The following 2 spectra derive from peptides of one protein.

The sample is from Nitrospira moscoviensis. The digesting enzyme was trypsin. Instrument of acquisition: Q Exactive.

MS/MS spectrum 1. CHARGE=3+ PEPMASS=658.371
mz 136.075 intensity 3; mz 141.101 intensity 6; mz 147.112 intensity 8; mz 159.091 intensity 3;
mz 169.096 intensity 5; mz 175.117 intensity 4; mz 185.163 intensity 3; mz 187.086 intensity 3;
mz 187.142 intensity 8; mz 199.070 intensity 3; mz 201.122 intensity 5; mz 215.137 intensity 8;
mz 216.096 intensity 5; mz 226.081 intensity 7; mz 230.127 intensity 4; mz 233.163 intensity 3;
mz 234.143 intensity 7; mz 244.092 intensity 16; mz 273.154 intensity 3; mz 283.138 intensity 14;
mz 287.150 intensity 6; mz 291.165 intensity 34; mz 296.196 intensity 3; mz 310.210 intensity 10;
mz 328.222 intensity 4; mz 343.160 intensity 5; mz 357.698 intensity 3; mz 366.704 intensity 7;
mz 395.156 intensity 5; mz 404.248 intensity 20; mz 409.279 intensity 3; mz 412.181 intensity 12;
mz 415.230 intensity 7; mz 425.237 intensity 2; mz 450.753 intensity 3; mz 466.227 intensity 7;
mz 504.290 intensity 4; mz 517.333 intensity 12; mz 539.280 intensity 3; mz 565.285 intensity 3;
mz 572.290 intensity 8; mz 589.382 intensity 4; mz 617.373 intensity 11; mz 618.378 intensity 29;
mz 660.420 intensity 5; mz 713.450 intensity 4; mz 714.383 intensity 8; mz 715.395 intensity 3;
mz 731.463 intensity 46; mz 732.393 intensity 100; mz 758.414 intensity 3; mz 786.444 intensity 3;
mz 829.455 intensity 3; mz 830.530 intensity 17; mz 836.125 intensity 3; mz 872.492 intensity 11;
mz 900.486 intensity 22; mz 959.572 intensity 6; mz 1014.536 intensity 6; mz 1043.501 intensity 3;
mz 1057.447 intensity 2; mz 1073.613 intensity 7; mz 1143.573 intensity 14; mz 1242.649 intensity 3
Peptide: FRVTLDPANEVLTLIGSK
P(correct): 99%
Peak labels:
mz 136.075 intensity 3 (unassigned); mz 141.101 intensity 6 (internal-PA-CO); mz 147.112 intensity 8 (y1); mz 159.091 intensity 3 (unassigned);
mz 169.096 intensity 5 (internal-PA); mz 175.117 intensity 4 (unassigned); mz 185.163 intensity 3 (unassigned); mz 187.086 intensity 3 (unassigned);
mz 187.142 intensity 8 (internal-TL-CO); mz 199.070 intensity 3 (unassigned); mz 201.122 intensity 5 (internal-VT); mz 215.137 intensity 8 (internal-TL);
mz 216.096 intensity 5 (internal-NE-CO); mz 226.081 intensity 7 (internal-NE-H2O); mz 230.127 intensity 4 (unassigned); mz 233.163 intensity 3 (unassigned);
mz 234.143 intensity 7 (y2); mz 244.092 intensity 16 (internal-NE); mz 273.154 intensity 3 (y3-H2O); mz 283.138 intensity 14 (internal-PAN);
mz 287.150 intensity 6 (b2-NH3); mz 291.165 intensity 34 (y3); mz 296.196 intensity 3 (unassigned); mz 310.210 intensity 10 (internal-LTL-H2O);
mz 328.222 intensity 4 (internal-LTL); mz 343.160 intensity 5 (internal-NEV); mz 357.698 intensity 3 (b6-H2O^2); mz 366.704 intensity 7 (b6^2);
mz 395.156 intensity 5 (unassigned); mz 404.248 intensity 20 (y4); mz 409.279 intensity 3 (unassigned); mz 412.181 intensity 12 (internal-PANE);
mz 415.230 intensity 7 (b7^2); mz 425.237 intensity 2 (unassigned); mz 450.753 intensity 3 (b8^2); mz 466.227 intensity 7 (unassigned);
mz 504.290 intensity 4 (b4); mz 517.333 intensity 12 (y5); mz 539.280 intensity 3 (unassigned); mz 565.285 intensity 3 (unassigned);
mz 572.290 intensity 8 (b10^2); mz 589.382 intensity 4 (a5); mz 617.373 intensity 11 (b5); mz 618.378 intensity 29 (y6);
mz 660.420 intensity 5 (unassigned); mz 713.450 intensity 4 (y7-H2O); mz 714.383 intensity 8 (b6-H2O); mz 715.395 intensity 3 (unassigned);
mz 731.463 intensity 46 (y7); mz 732.393 intensity 100 (b6); mz 758.414 intensity 3 (unassigned); mz 786.444 intensity 3 (unassigned);
mz 829.455 intensity 3 (b7); mz 830.530 intensity 17 (y8); mz 836.125 intensity 3 (unassigned); mz 872.492 intensity 11 (a8);
mz 900.486 intensity 22 (b8); mz 959.572 intensity 6 (y9); mz 1014.536 intensity 6 (b9); mz 1043.501 intensity 3 (unassigned);
mz 1057.447 intensity 2 (unassigned); mz 1073.613 intensity 7 (y10); mz 1143.573 intensity 14 (b10); mz 1242.649 intensity 3 (b11)

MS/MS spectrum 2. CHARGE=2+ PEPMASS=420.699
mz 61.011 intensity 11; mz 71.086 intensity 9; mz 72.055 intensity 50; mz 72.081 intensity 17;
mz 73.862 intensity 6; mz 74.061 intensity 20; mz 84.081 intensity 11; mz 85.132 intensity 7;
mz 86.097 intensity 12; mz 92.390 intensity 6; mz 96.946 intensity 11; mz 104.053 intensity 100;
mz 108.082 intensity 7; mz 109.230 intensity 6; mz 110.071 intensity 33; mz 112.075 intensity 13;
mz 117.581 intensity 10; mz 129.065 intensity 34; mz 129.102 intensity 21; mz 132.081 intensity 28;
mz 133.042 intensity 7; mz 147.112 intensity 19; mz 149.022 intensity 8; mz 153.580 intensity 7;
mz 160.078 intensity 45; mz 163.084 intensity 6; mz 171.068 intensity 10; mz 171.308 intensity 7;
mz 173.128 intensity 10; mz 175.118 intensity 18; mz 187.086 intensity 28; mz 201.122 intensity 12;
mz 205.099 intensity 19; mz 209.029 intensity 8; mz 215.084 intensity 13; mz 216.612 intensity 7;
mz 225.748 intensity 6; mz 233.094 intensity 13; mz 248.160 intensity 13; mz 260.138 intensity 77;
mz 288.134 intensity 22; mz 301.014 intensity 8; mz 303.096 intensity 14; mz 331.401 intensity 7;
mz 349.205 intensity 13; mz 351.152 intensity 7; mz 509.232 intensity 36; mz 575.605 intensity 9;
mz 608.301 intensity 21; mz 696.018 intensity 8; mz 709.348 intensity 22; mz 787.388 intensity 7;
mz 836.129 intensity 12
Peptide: MTVC(cam)TTK
P(correct): 99%
Peak labels:
mz 61.011 intensity 11 (unassigned); mz 71.086 intensity 9 (unassigned); mz 72.055 intensity 50 (unassigned); mz 72.081 intensity 17 (immonium V);
mz 73.862 intensity 6 (unassigned); mz 74.061 intensity 20 (immonium T); mz 84.081 intensity 11 (immonium K-NH3); mz 85.132 intensity 7 (unassigned);
mz 86.097 intensity 12 (unassigned); mz 92.390 intensity 6 (unassigned); mz 96.946 intensity 11 (unassigned); mz 104.053 intensity 100 (immonium M);
mz 108.082 intensity 7 (unassigned); mz 109.230 intensity 6 (unassigned); mz 110.071 intensity 33 (unassigned); mz 112.075 intensity 13 (unassigned);
mz 117.581 intensity 10 (unassigned); mz 129.065 intensity 34 (unassigned); mz 129.102 intensity 21 (y1-H2O); mz 132.081 intensity 28 (unassigned);
mz 133.042 intensity 7 (immonium C(cam)); mz 147.112 intensity 19 (y1); mz 149.022 intensity 8 (unassigned); mz 153.580 intensity 7 (unassigned);
mz 160.078 intensity 45 (unassigned); mz 163.084 intensity 6 (unassigned); mz 171.068 intensity 10 (unassigned); mz 171.308 intensity 7 (unassigned);
mz 173.128 intensity 10 (unassigned); mz 175.118 intensity 18 (unassigned); mz 187.086 intensity 28 (unassigned); mz 201.122 intensity 12 (unassigned);
mz 205.099 intensity 19 (a2); mz 209.029 intensity 8 (unassigned); mz 215.084 intensity 13 (b2-H2O); mz 216.612 intensity 7 (unassigned);
mz 225.748 intensity 6 (unassigned); mz 233.094 intensity 13 (b2); mz 248.160 intensity 13 (y2); mz 260.138 intensity 77 (unassigned);
mz 288.134 intensity 22 (unassigned); mz 301.014 intensity 8 (unassigned); mz 303.096 intensity 14 (unassigned); mz 331.401 intensity 7 (unassigned);
mz 349.205 intensity 13 (y3); mz 351.152 intensity 7 (unassigned); mz 509.232 intensity 36 (y4); mz 575.605 intensity 9 (unassigned);
mz 608.301 intensity 21 (y5); mz 696.018 intensity 8 (unassigned); mz 709.348 intensity 22 (y6); mz 787.388 intensity 7 (unassigned);
mz 836.129 intensity 12 (unassigned)

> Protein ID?
Aminotransferase (dapL, A0A0K2G7A0).

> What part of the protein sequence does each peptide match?
FRVTLDPANEVLTLIGSK (90-107), MTVCTTK (370-376).

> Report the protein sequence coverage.
6% of the sequence (25 out of 391 residues).